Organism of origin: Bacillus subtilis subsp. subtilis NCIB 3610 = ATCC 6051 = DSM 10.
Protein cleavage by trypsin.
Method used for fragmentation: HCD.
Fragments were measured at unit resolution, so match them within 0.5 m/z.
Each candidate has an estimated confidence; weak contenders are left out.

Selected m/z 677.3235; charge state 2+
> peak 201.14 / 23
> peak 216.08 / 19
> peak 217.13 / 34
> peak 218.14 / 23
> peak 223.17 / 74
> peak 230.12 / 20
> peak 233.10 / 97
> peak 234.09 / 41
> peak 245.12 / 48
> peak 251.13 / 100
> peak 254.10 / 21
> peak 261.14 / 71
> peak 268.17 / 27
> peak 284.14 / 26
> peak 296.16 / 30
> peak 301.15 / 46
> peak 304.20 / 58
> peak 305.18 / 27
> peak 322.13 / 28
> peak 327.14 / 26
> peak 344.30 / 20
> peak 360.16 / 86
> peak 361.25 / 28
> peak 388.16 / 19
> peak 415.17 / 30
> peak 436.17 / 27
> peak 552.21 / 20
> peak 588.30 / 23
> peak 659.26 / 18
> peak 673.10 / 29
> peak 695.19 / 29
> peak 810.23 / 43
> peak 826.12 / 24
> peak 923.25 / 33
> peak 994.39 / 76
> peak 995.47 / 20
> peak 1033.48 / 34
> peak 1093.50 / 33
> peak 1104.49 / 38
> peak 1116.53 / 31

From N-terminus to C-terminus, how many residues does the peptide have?
Peptide length = 13 residues.

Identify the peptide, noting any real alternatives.
M(ox)LVAIDGSDMSAK - almost certain, 99%

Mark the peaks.
y2-17 201.14; y2 218.14; a2 233.10; b2 261.14; y3 305.18; b3 360.16; b3 isotope 361.25; y4 436.17; b6 659.26; y7 695.19; y8 810.23; y9 923.25; y10 994.39; y10 isotope 995.47; y11 1093.50

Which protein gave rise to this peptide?
Universal stress protein YxiE (yxiE, P42297), residues 5 to 17.

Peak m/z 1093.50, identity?
That's y11 at m/z 1093.50, in other words the last 11 residues (VAIDGSDMSAK), charge 1+.

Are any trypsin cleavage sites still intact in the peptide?
The peptide contains none.

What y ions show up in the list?
y2, y3, y4, y7, y8, y9, y10 and y11.